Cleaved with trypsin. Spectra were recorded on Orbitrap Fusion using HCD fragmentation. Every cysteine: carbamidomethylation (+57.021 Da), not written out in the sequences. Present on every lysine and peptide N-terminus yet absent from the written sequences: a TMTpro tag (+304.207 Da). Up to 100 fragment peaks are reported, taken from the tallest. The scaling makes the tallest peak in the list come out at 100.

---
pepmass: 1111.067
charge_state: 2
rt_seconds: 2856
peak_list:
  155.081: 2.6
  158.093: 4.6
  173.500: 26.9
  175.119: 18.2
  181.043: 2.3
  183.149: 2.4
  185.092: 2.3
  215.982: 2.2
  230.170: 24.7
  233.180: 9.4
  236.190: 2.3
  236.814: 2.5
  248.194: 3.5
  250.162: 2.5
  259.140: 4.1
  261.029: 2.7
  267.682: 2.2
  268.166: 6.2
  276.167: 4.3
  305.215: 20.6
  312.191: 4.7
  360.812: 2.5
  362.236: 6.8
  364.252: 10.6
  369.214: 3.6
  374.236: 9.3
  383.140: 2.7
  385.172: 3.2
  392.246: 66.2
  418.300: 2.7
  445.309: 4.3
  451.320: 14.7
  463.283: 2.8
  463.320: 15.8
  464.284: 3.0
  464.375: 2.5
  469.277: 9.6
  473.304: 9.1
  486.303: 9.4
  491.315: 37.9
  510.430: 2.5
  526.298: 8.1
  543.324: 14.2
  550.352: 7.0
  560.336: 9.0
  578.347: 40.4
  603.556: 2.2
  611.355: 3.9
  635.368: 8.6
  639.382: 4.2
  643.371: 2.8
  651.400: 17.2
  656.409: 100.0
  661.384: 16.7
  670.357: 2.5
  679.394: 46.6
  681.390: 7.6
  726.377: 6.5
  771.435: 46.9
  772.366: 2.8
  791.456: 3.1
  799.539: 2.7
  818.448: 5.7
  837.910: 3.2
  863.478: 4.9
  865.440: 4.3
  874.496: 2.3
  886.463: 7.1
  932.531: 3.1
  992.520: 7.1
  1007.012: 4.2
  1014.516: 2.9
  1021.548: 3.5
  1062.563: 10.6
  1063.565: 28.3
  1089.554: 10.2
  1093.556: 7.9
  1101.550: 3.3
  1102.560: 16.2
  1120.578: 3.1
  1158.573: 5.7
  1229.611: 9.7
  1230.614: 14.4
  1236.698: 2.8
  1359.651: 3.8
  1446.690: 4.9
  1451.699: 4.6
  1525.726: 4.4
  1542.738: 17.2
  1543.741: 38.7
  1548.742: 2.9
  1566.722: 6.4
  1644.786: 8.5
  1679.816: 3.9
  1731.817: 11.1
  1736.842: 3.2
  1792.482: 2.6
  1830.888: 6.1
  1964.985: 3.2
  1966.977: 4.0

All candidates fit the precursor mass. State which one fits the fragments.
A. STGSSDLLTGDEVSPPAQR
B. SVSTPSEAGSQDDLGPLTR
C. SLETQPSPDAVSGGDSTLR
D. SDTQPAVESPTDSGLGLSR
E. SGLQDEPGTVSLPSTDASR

SVSTPSEAGSQDDLGPLTR, candidate B.

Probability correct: 0.99
Peak identities:
155.081: GP internal
158.093: y1-NH3
175.119: y1
185.092: PS internal
259.140: y2-NH3
268.166: LGP internal
276.167: y2
305.215: cleaved tag
312.191: PLT internal
364.252: a1
369.214: GPLT internal
385.172: PSEA internal
392.246: b1
463.320: a2
469.277: y4-NH3
473.304: b2-H2O
486.303: y4
491.315: b2
526.298: y5-NH3
543.324: y5
550.352: a3
560.336: b3-H2O
578.347: b3
639.382: y6-NH3
651.400: a4
656.409: y6
661.384: b4-H2O
679.394: b4
771.435: y7
863.478: b6
886.463: y8
992.520: b7
1014.516: y9
1063.565: b8
1101.550: y10
1102.560: precursor-NH3++
1120.578: b9
1158.573: y11
1229.611: y12
1230.614: y12 iso1
1542.738: y15